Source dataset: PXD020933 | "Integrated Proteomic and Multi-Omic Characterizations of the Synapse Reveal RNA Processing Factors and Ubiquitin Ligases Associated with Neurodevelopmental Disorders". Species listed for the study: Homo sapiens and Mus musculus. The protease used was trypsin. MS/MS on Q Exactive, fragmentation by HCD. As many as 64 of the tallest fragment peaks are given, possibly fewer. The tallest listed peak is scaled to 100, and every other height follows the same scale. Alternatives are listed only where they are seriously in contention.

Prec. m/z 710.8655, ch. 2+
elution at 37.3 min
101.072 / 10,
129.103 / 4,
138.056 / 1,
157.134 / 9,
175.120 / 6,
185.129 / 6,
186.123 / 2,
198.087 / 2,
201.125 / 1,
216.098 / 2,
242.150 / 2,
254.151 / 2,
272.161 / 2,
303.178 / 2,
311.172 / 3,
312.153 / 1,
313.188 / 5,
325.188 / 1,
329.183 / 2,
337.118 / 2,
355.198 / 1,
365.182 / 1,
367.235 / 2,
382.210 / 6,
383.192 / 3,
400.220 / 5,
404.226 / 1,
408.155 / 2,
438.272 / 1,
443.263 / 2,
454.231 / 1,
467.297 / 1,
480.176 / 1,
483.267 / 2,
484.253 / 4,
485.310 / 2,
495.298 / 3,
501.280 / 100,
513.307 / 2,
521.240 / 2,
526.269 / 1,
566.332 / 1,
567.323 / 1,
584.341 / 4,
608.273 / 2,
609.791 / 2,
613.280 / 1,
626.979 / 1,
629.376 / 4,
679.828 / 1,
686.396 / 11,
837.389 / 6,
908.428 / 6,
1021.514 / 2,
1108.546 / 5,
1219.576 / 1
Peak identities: 501.280 -> y4; 686.396 -> y6; 101.072 -> imm(Q); 157.134 -> a2; 382.210 -> b4-18; 908.428 -> y8; 175.120 -> y1; 837.389 -> y7; 185.129 -> b2; 400.220 -> b4; 1108.546 -> y10; 313.188 -> b3; 584.341 -> b6; 629.376 -> y5; 484.253 -> y4-17; 383.192 -> b4-17; 495.298 -> b5-18; 311.172 -> int LQS-18; 198.087 -> int QS-18; 216.098 -> int QS; 483.267 -> y4-18; 1021.514 -> y9; 272.161 -> int SLA; 254.151 -> int SLA-18; 337.118 -> int C[Trioxidation]GK; 242.150 -> int LQ; 303.178 -> y2; 408.155 -> int AC[Trioxidation]GK; 186.123 -> int GK; 329.183 -> int LQS; 513.307 -> b5; 485.310 -> a5; 404.226 -> y3; 1219.576 -> y11-17; 566.332 -> b6-18; 201.125 -> int SL
ID: ALQSLAC[Trioxidation]GKPTQR (confidence 0.90)
Mods: trioxidation on C7
Elemental formula: C57H101N19O21S
Monoisotopic mass: 1419.7140 Da
Mass error: +1.7 ppm
Intensity explained: 88%
Backbone bonds with an ion: 11 of 12
Measured neutral mass: 1419.716 Da
Residues whose order the peaks leave open: A1-L2